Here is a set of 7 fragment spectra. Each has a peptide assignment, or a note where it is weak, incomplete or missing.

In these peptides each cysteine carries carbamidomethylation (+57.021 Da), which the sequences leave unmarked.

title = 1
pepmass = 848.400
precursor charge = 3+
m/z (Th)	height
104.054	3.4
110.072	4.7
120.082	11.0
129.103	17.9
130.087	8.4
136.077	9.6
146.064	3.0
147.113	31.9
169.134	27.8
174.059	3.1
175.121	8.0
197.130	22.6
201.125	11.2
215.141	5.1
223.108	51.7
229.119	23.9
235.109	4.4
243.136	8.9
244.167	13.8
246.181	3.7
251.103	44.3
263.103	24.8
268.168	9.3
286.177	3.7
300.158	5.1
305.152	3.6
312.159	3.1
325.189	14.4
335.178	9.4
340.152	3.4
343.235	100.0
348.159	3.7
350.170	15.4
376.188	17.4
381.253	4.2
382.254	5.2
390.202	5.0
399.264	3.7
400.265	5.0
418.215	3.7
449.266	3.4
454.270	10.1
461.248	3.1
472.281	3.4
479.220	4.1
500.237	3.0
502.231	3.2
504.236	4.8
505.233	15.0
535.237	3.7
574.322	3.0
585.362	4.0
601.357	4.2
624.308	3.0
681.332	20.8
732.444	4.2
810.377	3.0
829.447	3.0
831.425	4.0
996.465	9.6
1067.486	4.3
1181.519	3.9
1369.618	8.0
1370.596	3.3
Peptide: SYVEVEAAPVQSTNAWEGPHNEK as its M+1 isotope (98%)
Theoretical neutral mass: 2541.1772 Da
Matched intensity: 40%
Species: Neurospora crassa
Precursor neutral mass: 2542.178 Da (M+1 peak)
Identified fragments: imm(H) = 110.072, y1-H2O = 129.103, y1-NH3 = 130.087, imm(Y) = 136.077, y1 = 147.113, a2 = 223.108, b2 = 251.103, int(APV) = 268.168, int(VEA) = 300.158, int(PVQ) = 325.189, b3 = 350.170, y3 = 390.202, b4 = 479.220, y5 = 624.308, y6 = 681.332, y7 = 810.377, y8 = 996.465, y9 = 1067.486, y10 = 1181.519, y12 = 1369.618

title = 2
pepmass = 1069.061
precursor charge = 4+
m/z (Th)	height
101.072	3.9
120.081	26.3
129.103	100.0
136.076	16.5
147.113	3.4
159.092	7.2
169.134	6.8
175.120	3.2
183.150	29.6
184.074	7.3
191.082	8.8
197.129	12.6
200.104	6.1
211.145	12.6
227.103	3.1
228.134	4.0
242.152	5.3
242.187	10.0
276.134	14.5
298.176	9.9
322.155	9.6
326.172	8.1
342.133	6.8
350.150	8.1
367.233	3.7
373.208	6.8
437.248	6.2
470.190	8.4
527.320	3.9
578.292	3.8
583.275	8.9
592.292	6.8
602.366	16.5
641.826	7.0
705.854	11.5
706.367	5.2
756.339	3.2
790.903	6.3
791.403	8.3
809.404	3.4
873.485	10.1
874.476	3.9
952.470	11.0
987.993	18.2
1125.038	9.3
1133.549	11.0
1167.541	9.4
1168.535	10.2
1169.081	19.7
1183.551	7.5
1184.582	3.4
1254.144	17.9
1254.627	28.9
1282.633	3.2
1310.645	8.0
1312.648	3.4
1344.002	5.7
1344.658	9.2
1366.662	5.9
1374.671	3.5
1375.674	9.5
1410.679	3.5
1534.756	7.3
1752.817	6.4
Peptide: LKPISTKPSHDGYVQLGIAQYAGALNSTWWDRDLSIGGR as its M+2 isotope (85%) / LKPISTKPSHDGYVQ[Deamidated]LGIAQYAGALNSTWWDRDLSIGGR as its M+1 isotope (5%)
Theoretical neutral mass: 4270.1923 Da
Matched intensity: 31%
Species: Neurospora crassa
Precursor neutral mass: 4272.215 Da (M+2 peak)
Identified fragments, assuming the first: imm(Q) = 101.072, imm(Y) = 136.076, imm(W) = 159.092, y1 = 175.120, int(AGA) = 200.104, int(IGG) = 228.134, b2 = 242.187, int(PIS) = 298.176, y8^2 = 437.248, int(PISTK) = 527.320, y6 = 602.366, y8 = 873.485, b16-NH3^2 = 874.476, y17^2 = 952.470, y18^2 = 987.993, y20-NH3^2 = 1125.038, y20^2 = 1133.549, y21^2 = 1169.081, y23^2 = 1254.144, y24^2 = 1310.645, y37^3 = 1344.002, y25^2 = 1374.671

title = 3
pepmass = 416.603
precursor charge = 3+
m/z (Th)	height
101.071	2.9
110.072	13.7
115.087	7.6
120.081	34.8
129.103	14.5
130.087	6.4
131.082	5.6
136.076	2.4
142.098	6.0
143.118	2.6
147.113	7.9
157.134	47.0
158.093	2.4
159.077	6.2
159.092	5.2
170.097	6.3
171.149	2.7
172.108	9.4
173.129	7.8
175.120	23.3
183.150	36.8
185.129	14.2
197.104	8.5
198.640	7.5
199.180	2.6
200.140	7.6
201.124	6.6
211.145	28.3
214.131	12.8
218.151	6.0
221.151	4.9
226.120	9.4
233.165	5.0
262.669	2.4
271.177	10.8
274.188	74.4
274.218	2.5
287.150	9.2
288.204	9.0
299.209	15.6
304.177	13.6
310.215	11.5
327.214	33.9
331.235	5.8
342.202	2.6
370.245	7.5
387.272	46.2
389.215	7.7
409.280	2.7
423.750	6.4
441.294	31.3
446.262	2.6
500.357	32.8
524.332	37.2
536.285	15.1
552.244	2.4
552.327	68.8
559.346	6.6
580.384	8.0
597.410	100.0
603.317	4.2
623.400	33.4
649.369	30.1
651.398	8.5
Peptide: GRLPQVPIVVR[Methyl] (50%) / anything else (50%)
Precursor neutral mass: 1246.787 Da
Identified fragments: imm(Q) = 101.071, y1-NH3 = 172.108, b2-NH3 = 197.104, b2 = 214.131, y2-NH3 = 271.177, y2 = 288.204, y5^2 = 299.209, int(VPI) = 310.215, b3 = 327.214, y3-NH3 = 370.245, y3 = 387.272, int(VPIV) = 409.280, y4 = 500.357, a5 = 524.332, b5 = 552.327, y5-NH3 = 580.384, y5 = 597.410, a6 = 623.400, b6 = 651.398

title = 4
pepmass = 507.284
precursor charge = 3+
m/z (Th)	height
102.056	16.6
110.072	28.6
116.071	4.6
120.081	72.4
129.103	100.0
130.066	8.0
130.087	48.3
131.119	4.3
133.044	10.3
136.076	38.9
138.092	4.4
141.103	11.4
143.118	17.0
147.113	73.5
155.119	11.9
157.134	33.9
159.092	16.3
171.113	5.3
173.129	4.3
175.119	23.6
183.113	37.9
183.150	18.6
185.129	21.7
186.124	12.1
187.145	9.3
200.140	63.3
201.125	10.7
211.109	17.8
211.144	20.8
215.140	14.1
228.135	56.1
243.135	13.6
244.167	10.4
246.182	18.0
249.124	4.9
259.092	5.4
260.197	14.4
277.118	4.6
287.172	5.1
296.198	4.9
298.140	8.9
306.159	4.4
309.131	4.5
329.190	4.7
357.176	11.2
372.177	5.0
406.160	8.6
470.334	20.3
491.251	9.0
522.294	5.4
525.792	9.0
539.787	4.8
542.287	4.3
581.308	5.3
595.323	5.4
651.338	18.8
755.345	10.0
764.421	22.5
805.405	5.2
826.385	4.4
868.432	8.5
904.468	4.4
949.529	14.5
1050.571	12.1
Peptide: unknown
Precursor neutral mass: 1518.830 Da

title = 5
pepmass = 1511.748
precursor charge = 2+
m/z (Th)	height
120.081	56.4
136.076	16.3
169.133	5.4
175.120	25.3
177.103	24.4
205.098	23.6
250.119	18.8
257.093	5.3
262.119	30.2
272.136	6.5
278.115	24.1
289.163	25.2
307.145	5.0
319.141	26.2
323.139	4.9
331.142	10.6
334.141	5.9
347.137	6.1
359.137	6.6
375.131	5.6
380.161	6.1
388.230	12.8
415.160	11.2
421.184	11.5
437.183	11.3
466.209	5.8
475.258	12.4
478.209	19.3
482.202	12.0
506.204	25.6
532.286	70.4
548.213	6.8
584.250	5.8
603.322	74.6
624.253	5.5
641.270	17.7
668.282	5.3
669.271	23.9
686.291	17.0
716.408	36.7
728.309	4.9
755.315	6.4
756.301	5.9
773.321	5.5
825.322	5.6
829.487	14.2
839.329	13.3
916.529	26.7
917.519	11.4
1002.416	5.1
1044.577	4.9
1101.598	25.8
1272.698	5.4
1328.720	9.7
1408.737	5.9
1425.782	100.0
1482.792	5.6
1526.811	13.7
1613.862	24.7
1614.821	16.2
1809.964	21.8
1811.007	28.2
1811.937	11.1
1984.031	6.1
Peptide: GFGFNYSTYSSPVSTPGGLGQSLLAGSVNR as its M+2 isotope (99%)
Theoretical neutral mass: 3019.4676 Da
Matched intensity: 77%
Species: Neurospora crassa
Precursor neutral mass: 3021.481 Da (M+2 peak)
Identified fragments: imm(F) = 120.081, imm(Y) = 136.076, y1 = 175.120, a2 = 177.103, b2 = 205.098, int(NY-CO) = 250.119, b3 = 262.119, y2-NH3 = 272.136, int(NY) = 278.115, y2 = 289.163, int(GFN) = 319.141, y3 = 388.230, int(FGFN) = 466.209, y4 = 475.258, int(GFNY) = 482.202, b5-NH3 = 506.204, y5 = 532.286, y6 = 603.322, b6-H2O = 668.282, b6-NH3 = 669.271, b6 = 686.291, y7 = 716.408, b7-H2O = 755.315, b7-NH3 = 756.301, b7 = 773.321, y8 = 829.487, y9 = 916.529, y10 = 1044.577, y11 = 1101.598, y14 = 1328.720, y15-NH3 = 1408.737, y15 = 1425.782, y16 = 1526.811, y17 = 1613.862, y19 = 1809.964, y21 = 1984.031

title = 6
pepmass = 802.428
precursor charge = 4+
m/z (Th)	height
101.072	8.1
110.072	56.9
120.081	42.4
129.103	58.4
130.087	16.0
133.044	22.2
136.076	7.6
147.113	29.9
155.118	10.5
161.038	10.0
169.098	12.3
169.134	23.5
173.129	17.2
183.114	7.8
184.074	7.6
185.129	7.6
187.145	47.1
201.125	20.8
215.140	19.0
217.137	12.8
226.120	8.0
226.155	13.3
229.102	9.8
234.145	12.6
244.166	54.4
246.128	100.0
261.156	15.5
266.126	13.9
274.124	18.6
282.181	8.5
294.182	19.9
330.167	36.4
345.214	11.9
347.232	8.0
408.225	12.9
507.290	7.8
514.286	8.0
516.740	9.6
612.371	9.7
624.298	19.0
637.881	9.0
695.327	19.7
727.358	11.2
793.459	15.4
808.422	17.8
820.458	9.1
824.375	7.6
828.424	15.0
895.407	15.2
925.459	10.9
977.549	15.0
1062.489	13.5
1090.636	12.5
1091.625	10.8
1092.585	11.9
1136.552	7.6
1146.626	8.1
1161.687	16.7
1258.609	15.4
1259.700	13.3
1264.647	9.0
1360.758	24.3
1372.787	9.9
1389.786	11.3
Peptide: KVAELAVQCFITNDRPNVAGLVLAGSADFK as its M+3 isotope (80%) / KVAELAVQCFITNDRPN[Deamidated]VAGLVLAGSADFK as its M+2 isotope (5%) / anything else (15%)
Species: Neurospora crassa
Precursor neutral mass: 3205.683 Da (M+3 peak)
Identified fragments, assuming the first: imm(Q) = 101.072, imm(F) = 120.081, y1-H2O = 129.103, y1-NH3 = 130.087, imm(C(cam)) = 133.044, y1 = 147.113, b3-NH3 = 282.181, y2 = 294.182, b6 = 612.371, y6 = 624.298, y7 = 695.327, y8 = 808.422, b20^2 = 1092.585, b11 = 1259.700

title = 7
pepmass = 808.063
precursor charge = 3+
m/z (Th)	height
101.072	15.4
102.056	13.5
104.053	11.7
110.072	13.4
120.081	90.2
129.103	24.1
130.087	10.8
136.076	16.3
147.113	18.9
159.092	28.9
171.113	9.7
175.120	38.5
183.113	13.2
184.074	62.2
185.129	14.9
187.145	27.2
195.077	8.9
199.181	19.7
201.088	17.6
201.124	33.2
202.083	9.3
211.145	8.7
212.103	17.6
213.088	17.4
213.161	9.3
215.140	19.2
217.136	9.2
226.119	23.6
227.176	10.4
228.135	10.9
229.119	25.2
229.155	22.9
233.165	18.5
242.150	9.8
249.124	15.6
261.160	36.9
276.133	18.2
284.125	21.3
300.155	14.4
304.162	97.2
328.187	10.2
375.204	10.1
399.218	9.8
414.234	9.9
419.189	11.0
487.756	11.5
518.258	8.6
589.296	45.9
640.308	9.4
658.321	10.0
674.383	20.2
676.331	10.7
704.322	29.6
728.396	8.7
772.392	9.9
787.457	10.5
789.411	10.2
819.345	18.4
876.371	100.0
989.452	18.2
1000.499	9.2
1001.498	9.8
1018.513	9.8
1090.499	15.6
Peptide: EVFQTAIQTIAETLGDDAVDER as its M+1 isotope (98%)
Theoretical neutral mass: 2420.1707 Da
Matched intensity: 58%
Species: Neurospora crassa
Precursor neutral mass: 2421.167 Da (M+1 peak)
Identified fragments: imm(Q) = 101.072, a1 = 102.056, imm(F) = 120.081, int(LG) = 171.113, y1 = 175.120, int(AI) = 185.129, int(TI-CO) = 187.145, int(AE) = 201.088, a2 = 201.124, int(TI) = 215.140, b2 = 229.119, int(IQ) = 242.150, int(FQ) = 276.133, y2 = 304.162, int(VFQ) = 375.204, int(QTAI) = 414.234, y3 = 419.189, y4 = 518.258, y5 = 589.296, b6-H2O = 658.321, b6 = 676.331, y6 = 704.322, b7-NH3 = 772.392, b7 = 789.411, y7 = 819.345, y8 = 876.371, y9 = 989.452, b9-H2O = 1000.499, b9-NH3 = 1001.498, b9 = 1018.513, y10 = 1090.499

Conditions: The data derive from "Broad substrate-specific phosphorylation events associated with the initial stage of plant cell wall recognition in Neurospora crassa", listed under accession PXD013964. The specimen is from Neurospora crassa. Experimental condition: strain: FGSC 2489; genotype: wild type; medium: Vogel's salts, pre-grown on 2% sucrose; treatment: cellobiose; dose: 0.5%; time: 2 minute. Proteins were cut into peptides with trypsin. The experiment used Q Exactive as its mass spectrometer.